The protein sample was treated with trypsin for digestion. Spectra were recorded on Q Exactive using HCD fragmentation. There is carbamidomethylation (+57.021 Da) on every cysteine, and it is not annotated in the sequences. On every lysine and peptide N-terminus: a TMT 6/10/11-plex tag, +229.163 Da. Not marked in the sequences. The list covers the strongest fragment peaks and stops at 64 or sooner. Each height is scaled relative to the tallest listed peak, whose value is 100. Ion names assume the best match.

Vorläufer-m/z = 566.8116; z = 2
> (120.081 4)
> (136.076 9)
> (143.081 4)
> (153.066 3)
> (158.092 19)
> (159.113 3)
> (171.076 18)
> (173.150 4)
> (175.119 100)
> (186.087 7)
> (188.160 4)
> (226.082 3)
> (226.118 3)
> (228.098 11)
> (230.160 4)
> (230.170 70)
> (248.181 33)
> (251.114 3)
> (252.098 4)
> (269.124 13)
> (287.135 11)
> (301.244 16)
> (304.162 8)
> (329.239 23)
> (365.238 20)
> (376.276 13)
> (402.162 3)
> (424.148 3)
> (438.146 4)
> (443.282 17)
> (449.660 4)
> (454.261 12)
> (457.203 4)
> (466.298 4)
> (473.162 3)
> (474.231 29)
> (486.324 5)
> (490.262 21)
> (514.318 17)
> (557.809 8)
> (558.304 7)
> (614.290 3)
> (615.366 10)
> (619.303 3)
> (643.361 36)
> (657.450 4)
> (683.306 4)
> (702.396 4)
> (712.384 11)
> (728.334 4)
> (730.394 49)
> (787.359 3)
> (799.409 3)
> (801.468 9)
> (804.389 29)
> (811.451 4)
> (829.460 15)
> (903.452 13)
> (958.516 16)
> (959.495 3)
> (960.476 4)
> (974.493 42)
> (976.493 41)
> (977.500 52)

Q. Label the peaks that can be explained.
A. 175.119: y1, 304.162: y2, 490.262: y4, 619.303: y5, 804.389: y7, 329.239: b1, 443.282: b2, 514.318: b3, 643.361: b4, 730.394: b5, 829.460: b6, 158.092: y1-NH3, 287.135: y2-NH3, 787.359: y7-NH3, 712.384: b5-H2O, 811.451: b6-H2O, 301.244: a1, 486.324: a3, 615.366: a4, 702.396: a5, 801.468: a6, 557.809: precursor-H2O++, 558.304: precursor-NH3++, 186.087: int NA, 402.162: int NAES, 230.170: tag ion

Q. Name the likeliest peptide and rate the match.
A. VNAESVER
Match probability: 0.99